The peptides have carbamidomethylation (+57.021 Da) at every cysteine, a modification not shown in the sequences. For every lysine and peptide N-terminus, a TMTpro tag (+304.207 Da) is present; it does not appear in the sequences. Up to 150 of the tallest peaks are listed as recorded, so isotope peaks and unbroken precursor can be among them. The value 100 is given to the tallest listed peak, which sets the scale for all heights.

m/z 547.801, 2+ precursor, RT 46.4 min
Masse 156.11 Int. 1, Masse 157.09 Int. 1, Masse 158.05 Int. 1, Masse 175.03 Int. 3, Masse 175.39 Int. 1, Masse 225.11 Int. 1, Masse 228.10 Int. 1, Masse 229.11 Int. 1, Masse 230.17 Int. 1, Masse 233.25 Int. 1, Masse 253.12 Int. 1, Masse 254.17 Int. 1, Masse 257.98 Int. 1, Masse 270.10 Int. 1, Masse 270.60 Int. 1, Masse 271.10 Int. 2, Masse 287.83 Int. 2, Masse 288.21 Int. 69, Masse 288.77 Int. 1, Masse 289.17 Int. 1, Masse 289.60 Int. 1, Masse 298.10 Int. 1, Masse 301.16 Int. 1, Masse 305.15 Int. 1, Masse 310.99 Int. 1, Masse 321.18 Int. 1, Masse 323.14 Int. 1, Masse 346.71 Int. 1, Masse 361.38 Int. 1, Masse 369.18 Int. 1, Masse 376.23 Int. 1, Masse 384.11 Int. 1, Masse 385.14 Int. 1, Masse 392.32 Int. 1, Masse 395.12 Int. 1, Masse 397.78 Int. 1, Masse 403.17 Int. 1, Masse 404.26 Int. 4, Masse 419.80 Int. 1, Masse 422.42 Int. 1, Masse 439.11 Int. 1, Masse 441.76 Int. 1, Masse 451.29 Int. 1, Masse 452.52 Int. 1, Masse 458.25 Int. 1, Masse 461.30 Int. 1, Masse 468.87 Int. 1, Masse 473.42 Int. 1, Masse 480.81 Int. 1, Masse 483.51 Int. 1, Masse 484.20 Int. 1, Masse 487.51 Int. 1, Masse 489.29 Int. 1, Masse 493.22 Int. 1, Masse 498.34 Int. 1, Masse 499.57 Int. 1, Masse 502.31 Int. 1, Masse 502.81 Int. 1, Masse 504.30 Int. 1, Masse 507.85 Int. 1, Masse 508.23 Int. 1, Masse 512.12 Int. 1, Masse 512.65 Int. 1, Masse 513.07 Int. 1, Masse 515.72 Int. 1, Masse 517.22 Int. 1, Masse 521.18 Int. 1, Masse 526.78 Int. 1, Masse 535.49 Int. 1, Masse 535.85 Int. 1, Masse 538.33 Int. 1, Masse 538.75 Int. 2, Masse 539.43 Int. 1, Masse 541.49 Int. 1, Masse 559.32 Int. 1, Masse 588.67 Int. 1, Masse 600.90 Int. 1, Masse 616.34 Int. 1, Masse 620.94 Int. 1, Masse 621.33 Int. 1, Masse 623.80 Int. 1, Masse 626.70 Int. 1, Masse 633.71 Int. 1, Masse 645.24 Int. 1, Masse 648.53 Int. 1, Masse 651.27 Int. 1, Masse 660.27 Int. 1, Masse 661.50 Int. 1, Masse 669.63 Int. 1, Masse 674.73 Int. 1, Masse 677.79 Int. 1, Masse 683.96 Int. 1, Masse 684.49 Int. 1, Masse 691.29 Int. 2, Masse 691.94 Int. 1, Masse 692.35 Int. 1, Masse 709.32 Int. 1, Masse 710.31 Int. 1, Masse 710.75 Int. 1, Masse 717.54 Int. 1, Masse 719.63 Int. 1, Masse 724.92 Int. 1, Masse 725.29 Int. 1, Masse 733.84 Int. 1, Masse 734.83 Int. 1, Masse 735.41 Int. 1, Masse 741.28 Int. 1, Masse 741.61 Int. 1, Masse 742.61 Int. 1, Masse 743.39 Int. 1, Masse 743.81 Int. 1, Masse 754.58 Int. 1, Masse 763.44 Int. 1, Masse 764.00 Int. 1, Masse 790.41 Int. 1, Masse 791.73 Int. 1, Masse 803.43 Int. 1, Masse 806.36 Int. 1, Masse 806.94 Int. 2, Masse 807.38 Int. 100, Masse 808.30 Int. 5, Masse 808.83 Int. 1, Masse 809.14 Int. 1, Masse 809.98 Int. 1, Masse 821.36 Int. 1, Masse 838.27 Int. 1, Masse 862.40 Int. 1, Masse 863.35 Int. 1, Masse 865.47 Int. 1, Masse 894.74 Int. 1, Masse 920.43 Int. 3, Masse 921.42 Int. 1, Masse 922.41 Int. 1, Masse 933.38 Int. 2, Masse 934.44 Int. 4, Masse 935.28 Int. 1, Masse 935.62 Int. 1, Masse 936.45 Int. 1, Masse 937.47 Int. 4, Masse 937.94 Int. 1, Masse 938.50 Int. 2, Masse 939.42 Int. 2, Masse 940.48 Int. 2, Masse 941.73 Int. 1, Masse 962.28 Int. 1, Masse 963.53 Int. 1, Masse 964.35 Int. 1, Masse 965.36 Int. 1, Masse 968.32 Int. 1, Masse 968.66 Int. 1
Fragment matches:
m/z 175.03: y1
m/z 288.21: y2
m/z 404.26: b1
m/z 807.38: b5
m/z 920.43: b6
m/z 808.30: b5 iso1
m/z 921.42: b6 iso1
ID: VGCADIR
Reliability: good
Matched intensity: 76%
Backbone bonds with an ion: 3 of 6
Protein: Neopullulanase / Maltodextrin glucosidase (KY5_2221c, A0A291Q692)
Residues: 784-790
Organism: Streptomyces formicae
Order not shown by the fragments: G2-D5

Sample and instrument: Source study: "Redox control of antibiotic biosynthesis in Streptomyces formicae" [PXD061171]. Organism of origin: Streptomyces formicae. Sample conditions: material: whole-cell biomass; medium: SFM agar; time: 5 days growth. Enzymatic digestion was performed using trypsin. Fragmentation: CID; instrument: Orbitrap Eclipse. Fragments were measured at unit resolution, so match them within 0.5 m/z.